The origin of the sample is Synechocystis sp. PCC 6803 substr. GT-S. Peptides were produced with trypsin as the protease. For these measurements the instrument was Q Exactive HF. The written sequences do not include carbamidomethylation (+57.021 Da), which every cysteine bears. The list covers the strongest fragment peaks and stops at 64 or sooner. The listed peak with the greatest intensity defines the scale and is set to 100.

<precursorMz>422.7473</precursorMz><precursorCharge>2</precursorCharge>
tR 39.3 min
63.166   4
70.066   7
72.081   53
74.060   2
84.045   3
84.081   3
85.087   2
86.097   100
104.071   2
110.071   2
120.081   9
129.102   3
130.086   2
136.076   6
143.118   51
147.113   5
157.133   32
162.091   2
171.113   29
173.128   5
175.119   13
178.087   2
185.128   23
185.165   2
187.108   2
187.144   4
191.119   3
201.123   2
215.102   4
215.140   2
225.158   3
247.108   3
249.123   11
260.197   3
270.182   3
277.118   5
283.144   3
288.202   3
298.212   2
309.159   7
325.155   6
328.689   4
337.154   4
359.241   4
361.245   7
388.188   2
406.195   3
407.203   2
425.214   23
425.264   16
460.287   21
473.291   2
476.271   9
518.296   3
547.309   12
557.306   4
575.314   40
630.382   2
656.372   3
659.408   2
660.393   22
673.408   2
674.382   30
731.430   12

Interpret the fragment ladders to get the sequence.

Since the precursor at m/z 422.7473 has charge 2+, its neutral mass is 843.480 Da.

y ladder, read from the C-terminal end, beginning with water plus a proton (19.018):
y1 175.119: +156.101 = R
y2 288.202: +113.083 = L/I
y3 359.241: +71.039 = A
y4 460.287: +101.046 = T
y5 575.314: +115.027 = D
y6 674.382: +99.068 = V
Remaining mass between the last y ion and MH+: 170.11 = a gap (could be A + V, or G + L/I, in either order)

b ions: N-terminus first, starting mass one proton (1.007):
b2 171.113: +170.106 = a gap (could be A + V, or G + L/I, in either order)
b3 270.182: +99.069 = V

Result: {170.106}VDTALR, incomplete where a mass is shown. L = Leu or Ile.

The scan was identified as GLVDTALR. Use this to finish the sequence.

Gap 170.106 -> GL (170.106)
Total: 843.481 Da calculated, 843.480 Da from the precursor.

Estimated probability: 99%
Peak assignments: 72.081 [immonium V] | 74.060 [immonium T] | 86.097 [immonium L/I] | 143.118 [a2] | 157.133 [internal-AL-CO] | 171.113 [b2] | 175.119 [y1] | 185.128 [internal-AL] | 187.108 [internal-VD-CO] | 215.102 [internal-VD] | 270.182 [b3] | 288.202 [y2] | 328.689 [y6-H2O(2+)] | 359.241 [y3] | 460.287 [y4] | 557.306 [y5-H2O] | 575.314 [y5] | 656.372 [y6-H2O] | 674.382 [y6]